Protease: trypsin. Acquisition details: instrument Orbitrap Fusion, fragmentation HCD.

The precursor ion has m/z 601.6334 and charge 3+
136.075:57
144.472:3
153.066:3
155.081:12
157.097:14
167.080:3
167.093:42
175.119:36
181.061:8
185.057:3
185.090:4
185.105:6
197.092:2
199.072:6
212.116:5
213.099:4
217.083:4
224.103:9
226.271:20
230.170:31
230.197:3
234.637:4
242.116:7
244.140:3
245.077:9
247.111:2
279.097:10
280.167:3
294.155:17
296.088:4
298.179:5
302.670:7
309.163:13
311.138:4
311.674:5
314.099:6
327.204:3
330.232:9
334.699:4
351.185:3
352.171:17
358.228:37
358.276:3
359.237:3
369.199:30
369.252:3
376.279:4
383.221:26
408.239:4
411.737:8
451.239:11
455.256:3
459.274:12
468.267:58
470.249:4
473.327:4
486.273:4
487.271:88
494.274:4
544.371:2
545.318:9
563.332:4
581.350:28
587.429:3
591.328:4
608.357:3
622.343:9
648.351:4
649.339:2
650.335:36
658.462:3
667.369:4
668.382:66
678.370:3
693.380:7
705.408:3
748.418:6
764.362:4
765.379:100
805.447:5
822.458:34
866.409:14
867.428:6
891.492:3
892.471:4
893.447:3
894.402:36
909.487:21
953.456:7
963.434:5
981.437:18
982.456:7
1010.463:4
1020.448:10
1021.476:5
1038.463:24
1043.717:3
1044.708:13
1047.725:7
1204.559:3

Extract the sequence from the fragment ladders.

In neutral form, the 3+ precursor at m/z 601.6334 has a mass of 1801.878 Da.

y ions in order from the C-terminus, measured from water plus a proton (19.018):
y1 175.119: +156.101 = R
y2 369.199: +194.080 = H(+57.02)
y3 468.267: +99.068 = V
y4 581.350: +113.083 = L/I
y5 668.382: +87.032 = S
y7 822.458: +154.076 = maybe G + P; order not shown
y8 909.487: +87.029 = S
How far from the last y ion to MH+? 893.40 = a gap (residues unknown)

b ladder, read from the N-terminal end, beginning with a proton (1.007):
b1 358.228: +357.221 = Q with the terminal +229.16
b2 487.271: +129.043 = E
b3 650.335: +163.064 = Y
b5 894.402: +244.067 = maybe D + E; order not shown
b6 981.437: +87.035 = S
b7 1038.463: +57.026 = G

Joining the ladders at b 1038.463 and y 668.382: 97.05 = P

Combined: (+229.16)-QEY<244.067>SGPSLVH(+57.02)R. These steps give only the mass of each gap. Mass does not tell L from I, so L stands for either.

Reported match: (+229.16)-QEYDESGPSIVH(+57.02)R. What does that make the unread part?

DE accounts for the 244.067 gap (calc. 244.070).
The whole peptide comes to 1801.880 Da, against 1801.878 measured.

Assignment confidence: 0.90
Annotated peaks:
136.075 imm Y
155.081 int(GP)
157.097 int(PS-CO)
167.080 int(PS-H2O)
175.119 y1
185.090 int(PS)
185.105 y2 2+
199.072 int(ES-H2O)
217.083 int(ES)
224.103 int(SGP-H2O)
230.170 intact tag
234.637 y3 2+
242.116 int(SGP)
245.077 int(DE)
279.097 int(YD)
294.155 int(VH(+57.02))
330.232 a1
334.699 y5 2+
351.185 y2-H2O
352.171 y2-NH3
358.228 b1
369.199 y2
383.221 y6 2+
411.737 y7 2+
451.239 y3-NH3
459.274 a2
468.267 y3
470.249 b2-NH3
487.271 b2
494.274 int(SIVH(+57.02))
581.350 y4
591.328 int(PSIVH(+57.02))
622.343 a3
650.335 b3
668.382 y5
748.418 y6-NH3
822.458 y7
866.409 a5
892.471 y8-NH3
894.402 b5
909.487 y8
963.434 b6-H2O
981.437 b6
1010.463 a7
1020.448 b7-H2O
1038.463 b7